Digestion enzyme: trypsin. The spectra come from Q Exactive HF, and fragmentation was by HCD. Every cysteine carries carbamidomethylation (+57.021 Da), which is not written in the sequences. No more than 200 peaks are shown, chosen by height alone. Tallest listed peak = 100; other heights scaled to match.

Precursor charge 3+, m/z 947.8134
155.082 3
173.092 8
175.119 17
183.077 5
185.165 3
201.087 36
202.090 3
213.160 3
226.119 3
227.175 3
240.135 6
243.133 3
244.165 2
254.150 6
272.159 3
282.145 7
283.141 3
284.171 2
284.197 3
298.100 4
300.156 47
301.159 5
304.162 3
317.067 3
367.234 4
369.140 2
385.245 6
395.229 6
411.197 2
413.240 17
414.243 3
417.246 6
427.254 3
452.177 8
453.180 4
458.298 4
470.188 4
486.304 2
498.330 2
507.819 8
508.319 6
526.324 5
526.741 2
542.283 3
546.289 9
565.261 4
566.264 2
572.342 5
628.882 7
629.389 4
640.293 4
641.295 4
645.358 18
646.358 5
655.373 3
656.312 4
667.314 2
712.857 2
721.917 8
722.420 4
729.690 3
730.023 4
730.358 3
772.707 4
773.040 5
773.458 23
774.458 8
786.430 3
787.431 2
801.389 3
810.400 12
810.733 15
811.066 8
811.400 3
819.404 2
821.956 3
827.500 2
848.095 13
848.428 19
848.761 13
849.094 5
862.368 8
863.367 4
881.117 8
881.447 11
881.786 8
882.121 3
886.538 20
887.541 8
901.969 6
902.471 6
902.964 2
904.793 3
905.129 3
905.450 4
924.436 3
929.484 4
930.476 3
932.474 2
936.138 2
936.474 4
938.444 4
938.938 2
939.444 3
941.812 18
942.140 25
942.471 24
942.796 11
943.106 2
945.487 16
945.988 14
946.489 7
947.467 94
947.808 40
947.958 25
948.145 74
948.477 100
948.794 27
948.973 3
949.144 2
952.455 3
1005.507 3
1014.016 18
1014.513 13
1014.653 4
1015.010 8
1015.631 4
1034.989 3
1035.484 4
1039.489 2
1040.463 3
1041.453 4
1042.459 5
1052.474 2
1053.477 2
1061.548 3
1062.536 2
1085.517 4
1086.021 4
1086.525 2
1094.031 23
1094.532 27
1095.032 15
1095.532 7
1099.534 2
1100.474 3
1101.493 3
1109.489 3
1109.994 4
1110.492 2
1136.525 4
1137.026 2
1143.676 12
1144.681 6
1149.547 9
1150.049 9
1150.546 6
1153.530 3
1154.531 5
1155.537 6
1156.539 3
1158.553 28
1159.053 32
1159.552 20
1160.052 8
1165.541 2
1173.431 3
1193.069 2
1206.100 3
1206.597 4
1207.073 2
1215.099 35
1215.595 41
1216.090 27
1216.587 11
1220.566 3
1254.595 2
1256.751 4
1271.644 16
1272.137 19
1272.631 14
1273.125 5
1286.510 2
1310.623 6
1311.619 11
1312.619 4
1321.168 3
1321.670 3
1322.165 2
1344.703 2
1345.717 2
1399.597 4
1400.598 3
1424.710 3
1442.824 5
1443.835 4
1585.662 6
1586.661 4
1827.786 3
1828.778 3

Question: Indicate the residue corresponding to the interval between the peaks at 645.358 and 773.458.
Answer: The two peaks differ by 128.100; this matches lysine (K), residue mass 128.095.

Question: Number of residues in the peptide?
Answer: Number of residues: 24.

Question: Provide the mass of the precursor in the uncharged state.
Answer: (m/z − 1.00728) × 3 = 2840.418 Da.

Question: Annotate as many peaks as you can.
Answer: 175.12 -> y1 +R; 304.16 -> y2 +E; 417.25 -> y3 +I; 546.29 -> y4 +E; 645.36 -> y5 +V; 773.46 -> y6 +K; 886.54 -> y7 +L; 507.82 -> y8^2+ +K; 1143.68 -> y9 +E; 572.34 -> y9^2+; 1256.75 -> y10 +I; 628.88 -> y10^2+; 1442.82 -> y12 +GE; 721.92 -> y12^2+; 786.43 -> y13^2+ +E; 821.96 -> y14^2+ +A; 901.97 -> y15^2+ +C; 945.49 -> y16^2+ +S; 1014.02 -> y17^2+ +H; 1094.03 -> y18^2+ +C; 1158.55 -> y19^2+ +E; 1215.10 -> y20^2+ +L; 1271.64 -> y21^2+ +I; 848.10 -> y21^3+; 1321.17 -> y22^2+ +V; 881.12 -> y22^3+; 904.79 -> y23^3+ +A; 201.09 -> b2 +EA; 300.16 -> b3 +V; 413.24 -> b4 +I; 526.32 -> b5 +L; 655.37 -> b6 +E; 952.46 -> b8 +CH; 1039.49 -> b9 +S; 1399.60 -> b12 +CAE; 1585.66 -> b14 +GE; 1827.79 -> b16 +IE; 1034.99 -> b18^2+ +KL; 1005.51 -> y17-NH3^2+; 1085.52 -> y18-NH3^2+; 1149.55 -> y19-H2O^2+; 1206.10 -> y20-H2O^2+; 183.08 -> b2-H2O; 282.15 -> b3-H2O; 395.23 -> b4-H2O; 173.09 -> a2; 272.16 -> a3; 385.25 -> a4; 498.33 -> a5; 941.81 -> parent-H2O^3+; 947.81 -> parent^3+; 185.17 -> VI-CO internal; 213.16 -> VI internal; 227.18 -> IL internal; 243.13 -> LE internal; 284.20 -> AVI internal; 202.09 -> b2 13C; 301.16 -> b3 13C; 414.24 -> b4 13C; 508.32 -> y8^2+ 13C; 629.39 -> y10^2+ 13C; 646.36 -> y5 13C; 722.42 -> y12^2+ 13C; 774.46 -> y6 13C; 848.43 -> y21^3+ 13C; 848.76 -> y21^3+ 13C2; 849.09 -> y21^3+ 13C3; 881.45 -> y22^3+ 13C; 881.79 -> y22^3+ 13C2; 882.12 -> y22^3+ 13C3; 887.54 -> y7 13C; 902.47 -> y15^2+ 13C; 905.13 -> y23^3+ 13C; 942.14 -> parent-H2O^3+ 13C; 942.47 -> parent-H2O^3+ 13C2; 945.99 -> y16^2+ 13C; 946.49 -> y16^2+ 13C2; 948.15 -> parent^3+ 13C; 948.48 -> parent^3+ 13C2; 1014.51 -> y17^2+ 13C; 1015.01 -> y17^2+ 13C2; 1035.48 -> b18^2+ 13C; 1086.02 -> y18-NH3^2+ 13C; 1086.53 -> y18-NH3^2+ 13C2; 1094.53 -> y18^2+ 13C; 1095.03 -> y18^2+ 13C2; 1095.53 -> y18^2+ 13C3; 1144.68 -> y9 13C; 1150.05 -> y19-H2O^2+ 13C; 1150.55 -> y19-H2O^2+ 13C2; 1159.05 -> y19^2+ 13C; 1159.55 -> y19^2+ 13C2; 1160.05 -> y19^2+ 13C3; 1206.60 -> y20-H2O^2+ 13C; 1215.60 -> y20^2+ 13C; 1216.09 -> y20^2+ 13C2; 1216.59 -> y20^2+ 13C3; 1272.14 -> y21^2+ 13C; 1272.63 -> y21^2+ 13C2; 1273.13 -> y21^2+ 13C3; 1321.67 -> y22^2+ 13C; 1322.17 -> y22^2+ 13C2; 1400.60 -> b12 13C; 1443.84 -> y12 13C; 1586.66 -> b14 13C; 1828.78 -> b16 13C

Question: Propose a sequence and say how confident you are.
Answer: EAVILECHSCAEGEIEKLKVEIER (0.99)